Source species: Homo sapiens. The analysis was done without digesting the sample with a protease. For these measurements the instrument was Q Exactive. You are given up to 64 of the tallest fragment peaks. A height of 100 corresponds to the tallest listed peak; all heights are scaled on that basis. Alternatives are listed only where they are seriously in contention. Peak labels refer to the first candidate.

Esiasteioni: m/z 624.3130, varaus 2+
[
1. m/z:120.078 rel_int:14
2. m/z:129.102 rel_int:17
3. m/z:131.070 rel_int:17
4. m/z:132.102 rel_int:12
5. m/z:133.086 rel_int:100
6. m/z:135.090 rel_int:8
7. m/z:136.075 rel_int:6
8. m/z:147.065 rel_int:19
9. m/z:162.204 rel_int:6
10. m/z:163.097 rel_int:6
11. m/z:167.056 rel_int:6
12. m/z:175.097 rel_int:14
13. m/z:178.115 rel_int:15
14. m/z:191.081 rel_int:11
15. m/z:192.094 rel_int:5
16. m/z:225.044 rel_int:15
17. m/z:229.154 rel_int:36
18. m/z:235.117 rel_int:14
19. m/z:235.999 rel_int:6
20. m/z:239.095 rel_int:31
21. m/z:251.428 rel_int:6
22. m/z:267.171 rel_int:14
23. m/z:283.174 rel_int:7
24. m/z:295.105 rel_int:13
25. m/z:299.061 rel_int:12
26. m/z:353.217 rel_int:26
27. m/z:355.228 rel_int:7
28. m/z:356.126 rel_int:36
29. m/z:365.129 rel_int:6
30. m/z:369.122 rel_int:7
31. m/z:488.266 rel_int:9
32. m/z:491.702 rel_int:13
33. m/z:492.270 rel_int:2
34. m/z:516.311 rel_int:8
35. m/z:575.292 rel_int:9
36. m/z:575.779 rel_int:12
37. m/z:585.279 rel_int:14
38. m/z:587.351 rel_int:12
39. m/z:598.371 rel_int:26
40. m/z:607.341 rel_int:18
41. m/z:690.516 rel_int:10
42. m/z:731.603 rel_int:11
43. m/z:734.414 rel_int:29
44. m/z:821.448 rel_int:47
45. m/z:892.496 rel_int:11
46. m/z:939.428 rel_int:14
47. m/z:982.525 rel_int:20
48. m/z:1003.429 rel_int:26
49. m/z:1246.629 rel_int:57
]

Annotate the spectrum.
y1 +L = 132.102; y4 +RDL = 516.311; y5 +A = 587.351; y6 +F = 734.414; y7 +S = 821.448; y8 +A = 892.496; b3 +[Gln->pyro-Glu]-QPM[Oxidation] = 356.126; b9 = 1003.429; b2-H2O = 191.081; b9-CH4SO = 939.428; imm(F) = 120.078

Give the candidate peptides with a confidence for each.
  [Gln->pyro-Glu]-QPM[Oxidation]ASFARDLL - 90%